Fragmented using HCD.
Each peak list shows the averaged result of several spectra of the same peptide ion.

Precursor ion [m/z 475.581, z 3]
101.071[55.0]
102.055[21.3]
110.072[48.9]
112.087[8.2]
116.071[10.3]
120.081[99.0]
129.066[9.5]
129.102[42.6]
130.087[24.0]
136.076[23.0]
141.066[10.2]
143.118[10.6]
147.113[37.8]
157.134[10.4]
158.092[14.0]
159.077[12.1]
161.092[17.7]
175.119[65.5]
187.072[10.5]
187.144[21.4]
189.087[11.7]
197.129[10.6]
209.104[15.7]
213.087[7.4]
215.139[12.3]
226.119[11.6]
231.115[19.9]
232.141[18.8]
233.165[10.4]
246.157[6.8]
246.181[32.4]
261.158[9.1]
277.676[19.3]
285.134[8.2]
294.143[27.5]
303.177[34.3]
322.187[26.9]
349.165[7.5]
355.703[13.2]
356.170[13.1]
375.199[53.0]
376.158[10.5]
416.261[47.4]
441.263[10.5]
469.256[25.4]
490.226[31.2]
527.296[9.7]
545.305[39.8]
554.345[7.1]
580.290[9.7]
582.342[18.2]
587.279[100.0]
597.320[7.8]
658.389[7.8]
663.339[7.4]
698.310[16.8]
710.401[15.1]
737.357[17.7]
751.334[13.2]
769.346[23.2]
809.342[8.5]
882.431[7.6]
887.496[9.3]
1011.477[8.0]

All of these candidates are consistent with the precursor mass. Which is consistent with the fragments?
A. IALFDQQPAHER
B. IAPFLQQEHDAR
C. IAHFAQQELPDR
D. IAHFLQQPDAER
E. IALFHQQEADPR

It's D: IAHFLQQPDAER. Matched b and y ions stand at 2 for A, 2 for B, 3 for C, 10 for D and 6 for E.

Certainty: 0.99
Peak identities:
y1	175.119
y3	375.199
y4	490.226
y5	587.279
y5^2	294.143
b3	322.187
b4	469.256
b5	582.342
b6	710.401
b6^2	355.703
y1-NH3	158.092
y6-NH3	698.310
y6-H2O^2	349.165
a2	157.134
a4	441.263
a5	554.345
internal DA-CO	159.077
internal DA	187.072
internal AH	209.104
internal PD	213.087
internal QP	226.119
internal FL-CO	233.165
internal FL	261.158
internal HF	285.134
internal AHF	356.170
immonium Q	101.071
immonium E	102.055
immonium H	110.072
immonium R-NH3	112.087
immonium F	120.081